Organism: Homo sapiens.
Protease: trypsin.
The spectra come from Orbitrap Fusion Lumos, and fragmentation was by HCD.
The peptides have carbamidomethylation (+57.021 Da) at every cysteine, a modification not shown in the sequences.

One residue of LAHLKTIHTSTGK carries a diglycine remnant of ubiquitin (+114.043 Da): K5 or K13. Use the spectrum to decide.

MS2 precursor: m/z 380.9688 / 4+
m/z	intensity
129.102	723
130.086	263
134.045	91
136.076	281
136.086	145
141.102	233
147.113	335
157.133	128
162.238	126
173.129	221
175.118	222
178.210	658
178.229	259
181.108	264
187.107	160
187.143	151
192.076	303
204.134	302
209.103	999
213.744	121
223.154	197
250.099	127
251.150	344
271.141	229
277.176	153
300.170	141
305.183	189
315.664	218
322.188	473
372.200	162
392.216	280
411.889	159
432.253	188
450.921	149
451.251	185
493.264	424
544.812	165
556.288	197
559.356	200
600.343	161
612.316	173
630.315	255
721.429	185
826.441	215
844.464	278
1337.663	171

Position of the modification: K5. Written out: LAHLK[+114.0429]TIHTSTGK. Supporting ion data: y1 at 147.113, y2 at 204.134 and y5 at 493.264. Fit: K5, not K13.

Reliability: 0.99
What each peak is: 129.102 is y1-H2O, 322.188 is b3, 493.264 is y5, 147.113 is y1, 204.134 is y2, 392.216 is y4, 844.464 is y8, 130.086 is y1-NH3, 630.315 is y6, 315.664 is y6(2+), 826.441 is y8-H2O, 305.183 is y3, 612.316 is y6-H2O, 372.200 is y7(2+), 600.343 is y10(2+), 187.107 is y2-NH3, 157.133 is a2